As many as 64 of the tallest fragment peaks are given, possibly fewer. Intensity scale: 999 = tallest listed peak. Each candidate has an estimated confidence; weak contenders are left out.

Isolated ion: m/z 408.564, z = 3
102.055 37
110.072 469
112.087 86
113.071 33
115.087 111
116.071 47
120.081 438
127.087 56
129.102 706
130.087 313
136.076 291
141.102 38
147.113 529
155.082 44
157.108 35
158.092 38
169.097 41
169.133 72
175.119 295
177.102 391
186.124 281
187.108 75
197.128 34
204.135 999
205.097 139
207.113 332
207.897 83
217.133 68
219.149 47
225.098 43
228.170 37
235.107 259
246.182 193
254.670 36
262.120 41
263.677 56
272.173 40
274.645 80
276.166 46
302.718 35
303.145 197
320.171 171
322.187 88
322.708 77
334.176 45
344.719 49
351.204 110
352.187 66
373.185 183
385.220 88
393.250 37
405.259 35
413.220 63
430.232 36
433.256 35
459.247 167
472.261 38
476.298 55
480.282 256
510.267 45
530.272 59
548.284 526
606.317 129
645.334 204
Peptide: YRIDPVSFVK
Estimated probability: 99%
PTMs: none; Molecular formula: C58H90N14O15; Bond coverage: 8 of 9; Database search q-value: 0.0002; From protein: Mitochondrial outer membrane protein porin (B7H23.070, P07144); Observed mass: 1222.670 Da; Order taken from the database: Y1-R2
Explained peaks: 112.087 -> imm(R-NH3); 120.081 -> imm(F); 129.102 -> y1-H2O; 130.087 -> y1-NH3; 136.076 -> imm(Y); 147.113 -> y1; 197.128 -> y3++; 217.133 -> b3++; 228.170 -> y2-H2O; 246.182 -> y2; 274.645 -> b4++; 303.145 -> b2-NH3; 320.171 -> b2; 334.176 -> VSF internal; 385.220 -> RID internal; 393.250 -> y3; 405.259 -> a3; 433.256 -> b3; 480.282 -> y4; 530.272 -> b4-H2O; 548.284 -> b4; 645.334 -> b5

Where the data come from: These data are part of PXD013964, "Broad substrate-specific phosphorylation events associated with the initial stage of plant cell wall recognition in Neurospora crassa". Taxonomy: Neurospora crassa. Recorded for this sample: strain: FGSC 2489; genotype: wild type; medium: Vogel's salts, pre-grown on 2% sucrose; treatment: D-galacturonic acid + L-rhamnose; dose: 1 mM each; time: 2 minute; extract: IMAC phosphopeptide enrichment. Peptides were produced with trypsin as the protease. Tandem mass spectra were obtained on Q Exactive.